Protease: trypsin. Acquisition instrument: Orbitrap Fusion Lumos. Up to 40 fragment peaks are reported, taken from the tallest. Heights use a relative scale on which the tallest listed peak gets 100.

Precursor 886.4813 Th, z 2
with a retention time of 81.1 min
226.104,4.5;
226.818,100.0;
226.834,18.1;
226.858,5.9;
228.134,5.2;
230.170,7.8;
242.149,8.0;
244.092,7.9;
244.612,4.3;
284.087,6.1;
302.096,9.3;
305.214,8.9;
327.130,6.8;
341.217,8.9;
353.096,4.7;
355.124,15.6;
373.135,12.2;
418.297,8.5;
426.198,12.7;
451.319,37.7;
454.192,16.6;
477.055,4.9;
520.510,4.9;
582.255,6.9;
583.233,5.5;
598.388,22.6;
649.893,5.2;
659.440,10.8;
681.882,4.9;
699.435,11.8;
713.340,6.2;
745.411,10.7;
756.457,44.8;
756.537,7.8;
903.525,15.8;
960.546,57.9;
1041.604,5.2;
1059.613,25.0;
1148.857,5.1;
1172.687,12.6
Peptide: EGDAVQLVGFGTFK[TMTpro] (confidence 0.99)
Elemental formula: C75[13C]7H127N17[15N]2O24 | Precursor error: +0.2 ppm | Share of listed intensity explained: 61% | Backbone bonds with an ion: 10 of 13 | Neutral mass: 1770.948 Da
Marked peaks:
int(VQ) 228.13
int(QL) 242.15
int(GDA) 244.09
b(3)-H2O 284.09
b(3) 302.10
cleaved tag 305.21
int(VQL) 341.22
b(4)-H2O 355.12
b(4) 373.14
y(1) 451.32
b(5)-H2O 454.19
b(6)-H2O 582.26
b(6)-NH3 583.23
y(2) 598.39
y(3) 699.44
b(7) 713.34
y(4) 756.46
y(5) 903.53
y(6) 960.55
y(7)-H2O 1041.60
y(7) 1059.61
y(8) 1172.69